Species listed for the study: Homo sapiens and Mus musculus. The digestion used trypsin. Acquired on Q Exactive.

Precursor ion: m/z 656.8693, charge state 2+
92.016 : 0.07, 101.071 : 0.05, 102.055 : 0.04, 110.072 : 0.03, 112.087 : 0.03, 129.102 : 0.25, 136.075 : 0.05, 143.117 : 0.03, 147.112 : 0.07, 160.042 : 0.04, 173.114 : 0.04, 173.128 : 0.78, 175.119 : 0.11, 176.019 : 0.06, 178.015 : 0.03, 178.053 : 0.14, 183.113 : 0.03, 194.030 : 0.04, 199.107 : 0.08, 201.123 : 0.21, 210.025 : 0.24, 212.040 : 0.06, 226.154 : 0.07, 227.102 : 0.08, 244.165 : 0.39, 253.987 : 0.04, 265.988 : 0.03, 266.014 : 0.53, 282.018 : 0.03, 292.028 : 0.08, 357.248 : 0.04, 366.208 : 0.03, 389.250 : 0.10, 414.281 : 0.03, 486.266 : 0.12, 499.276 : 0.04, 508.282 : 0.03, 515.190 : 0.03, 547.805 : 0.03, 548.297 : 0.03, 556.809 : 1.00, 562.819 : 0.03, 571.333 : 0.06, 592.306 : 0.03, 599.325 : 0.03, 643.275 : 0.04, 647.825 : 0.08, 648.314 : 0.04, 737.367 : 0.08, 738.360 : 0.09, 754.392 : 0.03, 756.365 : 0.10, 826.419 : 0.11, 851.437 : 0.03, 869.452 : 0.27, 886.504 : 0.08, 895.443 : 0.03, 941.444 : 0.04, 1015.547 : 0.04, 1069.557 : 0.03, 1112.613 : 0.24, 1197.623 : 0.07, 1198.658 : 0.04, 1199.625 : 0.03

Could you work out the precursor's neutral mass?
1311.724 Da, found by subtracting 1.00728 from the m/z and multiplying the difference by 2.

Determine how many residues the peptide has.
11 residues long.

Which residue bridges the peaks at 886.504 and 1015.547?
gap=129.043; residue=glutamate (E); residue mass=129.043

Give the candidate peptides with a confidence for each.
SIPEC[Carbamidomethyl]QKLLPK
ID confidence: very high, 99%

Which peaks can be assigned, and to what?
[(147.112, "y1"), (244.165, "y2"), (357.248, "y3"), (886.504, "y7"), (1015.547, "y8"), (508.282, "y8^2"), (1112.613, "y9"), (556.809, "y9^2"), (201.123, "b2"), (1069.557, "b9"), (129.102, "y1-18"), (226.154, "y2-18"), (499.276, "y8-18^2"), (547.805, "y9-18^2"), (548.297, "y9-17^2"), (183.113, "b2-18"), (173.128, "a2"), (199.107, "internal PE-28"), (227.102, "internal PE"), (515.190, "internal PEC[Carbamidomethyl]Q"), (756.365, "internal PEC[Carbamidomethyl]QKL"), (101.071, "immonium Q"), (102.055, "immonium E")]

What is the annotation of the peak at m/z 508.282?
m/z 508.282 = y8^2; the last 8 residues (ECQKLLPK), charge 2+.

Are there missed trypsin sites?
1, located after K7.

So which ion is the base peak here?
m/z: 556.809 | Ion: y9^2 | Description: the last 9 residues (PECQKLLPK), charge 2+